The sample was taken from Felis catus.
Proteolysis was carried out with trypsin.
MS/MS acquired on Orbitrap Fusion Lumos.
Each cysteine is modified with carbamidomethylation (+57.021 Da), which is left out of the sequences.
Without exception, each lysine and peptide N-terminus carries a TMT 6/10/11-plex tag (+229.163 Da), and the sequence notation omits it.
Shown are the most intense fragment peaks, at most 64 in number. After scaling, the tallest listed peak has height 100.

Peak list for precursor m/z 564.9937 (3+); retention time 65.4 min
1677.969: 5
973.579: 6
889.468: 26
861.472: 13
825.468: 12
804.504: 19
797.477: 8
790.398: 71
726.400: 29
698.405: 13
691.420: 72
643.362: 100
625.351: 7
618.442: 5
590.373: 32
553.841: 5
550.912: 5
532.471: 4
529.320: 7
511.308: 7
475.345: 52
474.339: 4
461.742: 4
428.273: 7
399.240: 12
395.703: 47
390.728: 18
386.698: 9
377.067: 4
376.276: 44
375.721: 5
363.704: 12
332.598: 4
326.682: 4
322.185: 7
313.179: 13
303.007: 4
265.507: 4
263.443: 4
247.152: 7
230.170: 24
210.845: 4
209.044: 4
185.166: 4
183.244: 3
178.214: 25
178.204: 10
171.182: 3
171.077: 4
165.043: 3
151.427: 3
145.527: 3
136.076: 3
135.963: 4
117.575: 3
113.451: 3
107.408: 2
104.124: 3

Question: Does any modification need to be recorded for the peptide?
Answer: Yes: oxidation on M5.

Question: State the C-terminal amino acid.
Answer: K = lysine.

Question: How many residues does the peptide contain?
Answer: Length: 11 residues.

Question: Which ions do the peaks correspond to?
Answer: 376.276 y1, 475.345 y2, 590.373 y3, 691.420 y4, 804.504 y5, 428.273 b2, 529.320 b3, 643.362 b4, 790.398 b5, 889.468 b6, 511.308 b3-18, 625.351 b4-18, 726.400 b5-64, 825.468 b6-64, 861.472 a6, 230.170 whole tag

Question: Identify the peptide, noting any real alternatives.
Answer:
  PTTNM[Oxidation]VITDVK (99%)

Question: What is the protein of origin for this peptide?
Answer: Alpha-2-macroglobulin (A2M, A0ABI7YCN6), residues 1364 to 1374.